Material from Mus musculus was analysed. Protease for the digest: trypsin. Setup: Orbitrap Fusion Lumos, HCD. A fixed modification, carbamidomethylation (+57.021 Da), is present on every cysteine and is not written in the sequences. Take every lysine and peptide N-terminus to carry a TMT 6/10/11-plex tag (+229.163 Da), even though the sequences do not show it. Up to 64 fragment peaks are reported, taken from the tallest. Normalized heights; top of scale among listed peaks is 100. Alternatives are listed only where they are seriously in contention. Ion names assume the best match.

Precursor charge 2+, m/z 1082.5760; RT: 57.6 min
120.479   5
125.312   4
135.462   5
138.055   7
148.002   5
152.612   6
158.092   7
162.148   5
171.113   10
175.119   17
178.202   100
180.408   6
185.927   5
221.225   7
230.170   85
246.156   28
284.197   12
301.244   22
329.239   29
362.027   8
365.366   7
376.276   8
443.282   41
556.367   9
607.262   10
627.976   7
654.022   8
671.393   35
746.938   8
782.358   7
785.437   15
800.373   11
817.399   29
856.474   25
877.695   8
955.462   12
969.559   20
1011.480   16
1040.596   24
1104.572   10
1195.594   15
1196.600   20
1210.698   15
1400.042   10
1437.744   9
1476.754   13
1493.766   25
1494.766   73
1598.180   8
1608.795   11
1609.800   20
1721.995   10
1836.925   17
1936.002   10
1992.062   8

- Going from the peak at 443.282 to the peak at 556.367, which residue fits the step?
  Measured gap 113.085 versus residue mass 113.084: a match to leucine or isoleucine (L/I).

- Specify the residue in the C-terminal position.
  R, that is, arginine.

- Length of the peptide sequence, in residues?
  20 residues long.

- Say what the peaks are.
  m/z 175.119: y1 +R
m/z 607.262: y6
m/z 817.399: y8 +PL
m/z 1011.480: y10 +GH
m/z 1195.594: y12 +AL
m/z 1493.766: y16
m/z 1608.795: y17 +D
m/z 329.239: b1 +V
m/z 443.282: b2 +N
m/z 556.367: b3 +I
m/z 671.393: b4 +D
m/z 785.437: b6 +GG
m/z 856.474: b7 +A
m/z 969.559: b8 +I
m/z 1040.596: b9 +A
m/z 1210.698: b11 +LG
m/z 158.092: y1-17
m/z 800.373: y8-17
m/z 301.244: a1
m/z 171.113: int. LG
m/z 230.170: tag ion
m/z 1196.600: y12 isotope
m/z 1609.800: y17 isotope

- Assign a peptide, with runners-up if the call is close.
  1. VNIDGGAIALGHPLGASGCR: firm, 99%

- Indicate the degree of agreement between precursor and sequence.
  With a calculated m/z of 1082.5784, the error comes to -2.2 ppm.

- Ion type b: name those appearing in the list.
  b1, b2, b3, b4, b6, b7, b8, b9 and b11.